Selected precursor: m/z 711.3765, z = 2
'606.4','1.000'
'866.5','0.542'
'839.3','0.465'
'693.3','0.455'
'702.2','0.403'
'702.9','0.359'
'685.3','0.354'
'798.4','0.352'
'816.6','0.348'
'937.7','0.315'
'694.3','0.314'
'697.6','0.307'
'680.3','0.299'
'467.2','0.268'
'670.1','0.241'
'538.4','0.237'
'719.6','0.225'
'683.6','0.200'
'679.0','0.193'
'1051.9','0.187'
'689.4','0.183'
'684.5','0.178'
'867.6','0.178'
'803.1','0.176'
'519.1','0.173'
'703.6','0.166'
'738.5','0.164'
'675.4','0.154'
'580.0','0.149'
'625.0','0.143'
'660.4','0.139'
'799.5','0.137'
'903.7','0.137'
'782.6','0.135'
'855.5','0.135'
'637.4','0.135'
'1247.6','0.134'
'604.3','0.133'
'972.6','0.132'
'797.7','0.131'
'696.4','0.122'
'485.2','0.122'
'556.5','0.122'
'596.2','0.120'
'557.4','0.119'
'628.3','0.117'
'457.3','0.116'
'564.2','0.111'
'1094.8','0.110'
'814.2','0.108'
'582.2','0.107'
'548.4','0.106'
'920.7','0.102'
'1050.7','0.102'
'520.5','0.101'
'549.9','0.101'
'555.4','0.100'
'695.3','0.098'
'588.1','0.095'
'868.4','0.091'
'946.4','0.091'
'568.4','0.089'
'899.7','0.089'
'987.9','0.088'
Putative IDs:
1) GTAAALAFLSQESR (confidence 99%)
Mods: none; Formula: C61H100N18O21; Mass error: +5.2 ppm; Bond coverage: 7 of 13; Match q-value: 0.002; From protein: Nucleoplasmin-3 (NPM3, O75607); Position in protein: 4-17; Species: Homo sapiens; Termini: one end was not made by the enzyme
Fragment assignments:
* 457.3 = a6
* 538.4 = b7-H2O
* 556.5 = b7
* 606.4 = y5
* 702.2 = p-H2O²⁺
* 703.6 = b8
* 719.6 = y6
* 816.6 = b9
* 866.5 = y7
* 867.6 = y7+i
* 903.7 = b10
* 937.7 = y8
* 1050.7 = y9
* 1247.6 = b13

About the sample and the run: Taxon: Homo sapiens. Proteins were subjected to digestion with trypsin. The fragmentation method was CID, and the measurements were made on LTQ Orbitrap Velos. Low-resolution MS/MS; allow 0.5 m/z on fragment masses.